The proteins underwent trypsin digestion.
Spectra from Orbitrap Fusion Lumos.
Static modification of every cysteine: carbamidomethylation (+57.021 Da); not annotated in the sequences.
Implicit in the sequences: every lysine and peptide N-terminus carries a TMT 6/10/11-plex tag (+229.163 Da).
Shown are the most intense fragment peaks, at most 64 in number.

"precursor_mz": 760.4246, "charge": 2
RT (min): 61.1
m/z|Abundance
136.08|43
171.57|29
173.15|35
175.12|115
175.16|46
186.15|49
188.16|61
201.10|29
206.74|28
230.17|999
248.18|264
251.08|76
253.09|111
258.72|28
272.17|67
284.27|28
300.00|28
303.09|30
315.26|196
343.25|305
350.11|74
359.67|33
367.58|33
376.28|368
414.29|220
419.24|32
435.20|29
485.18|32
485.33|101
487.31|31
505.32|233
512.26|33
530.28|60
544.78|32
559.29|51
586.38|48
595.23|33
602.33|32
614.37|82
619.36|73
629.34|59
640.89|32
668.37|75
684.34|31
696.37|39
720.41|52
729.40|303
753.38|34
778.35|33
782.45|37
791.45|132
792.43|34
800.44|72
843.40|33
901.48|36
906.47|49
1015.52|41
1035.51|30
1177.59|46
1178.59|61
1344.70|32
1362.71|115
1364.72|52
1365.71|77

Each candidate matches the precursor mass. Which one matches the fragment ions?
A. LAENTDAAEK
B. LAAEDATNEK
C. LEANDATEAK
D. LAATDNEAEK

The answer is B.

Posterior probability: 99%
Matched peaks: cleaved tag = 230.17, a1 = 315.26, b1 = 343.25, y1 = 376.28, b2 = 414.29, b3 = 485.33, y2-H2O = 487.31, y2 = 505.32, a4 = 586.38, y3-NH3 = 602.33, b4 = 614.37, y3 = 619.36, y4 = 720.41, b5 = 729.40, y5 = 791.45, b6 = 800.44, b7 = 901.48, y6 = 906.47, b8 = 1015.52, y7 = 1035.51, y9 = 1177.59, y9+i = 1178.59